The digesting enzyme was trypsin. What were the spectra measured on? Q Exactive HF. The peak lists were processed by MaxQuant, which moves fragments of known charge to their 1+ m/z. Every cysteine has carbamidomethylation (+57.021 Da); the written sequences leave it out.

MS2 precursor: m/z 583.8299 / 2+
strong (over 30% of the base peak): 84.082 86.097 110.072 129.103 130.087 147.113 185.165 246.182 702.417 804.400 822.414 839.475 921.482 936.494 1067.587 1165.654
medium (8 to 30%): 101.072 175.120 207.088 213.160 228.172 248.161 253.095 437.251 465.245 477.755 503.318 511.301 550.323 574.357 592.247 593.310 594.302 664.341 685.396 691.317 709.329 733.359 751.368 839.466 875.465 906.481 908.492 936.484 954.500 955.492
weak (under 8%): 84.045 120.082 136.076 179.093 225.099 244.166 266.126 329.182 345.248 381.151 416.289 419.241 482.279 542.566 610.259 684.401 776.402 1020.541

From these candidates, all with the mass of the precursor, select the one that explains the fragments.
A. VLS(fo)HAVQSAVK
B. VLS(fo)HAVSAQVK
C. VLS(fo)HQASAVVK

The peptide is VLS(fo)HQASAVVK (C).

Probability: 0.90
Peak identities:
mz,ion
147.113,y1
246.182,y2
345.248,y3
416.289,y4
503.318,y5
574.357,y6
702.417,y7
839.475,y8
954.500,y9
477.755,y9(2+)
1067.587,y10
213.160,b2
465.245,b4
593.310,b5
664.341,b6
751.368,b7
822.414,b8
921.482,b9
1020.541,b10
129.103,y1-H2O
130.087,y1-NH3
228.172,y2-H2O
684.401,y7-H2O
685.396,y7-NH3
936.494,y9-H2O
733.359,b7-H2O
804.400,b8-H2O
185.165,a2
437.251,a4
225.099,int(S(fo)H-CO)
253.095,int(S(fo)H)
266.126,int(HQ)
329.182,int(ASAV)
381.151,int(S(fo)HQ)
84.045,imm. Q-NH3
84.082,imm. K-NH3
86.097,imm. L/I
101.072,imm. Q
110.072,imm. H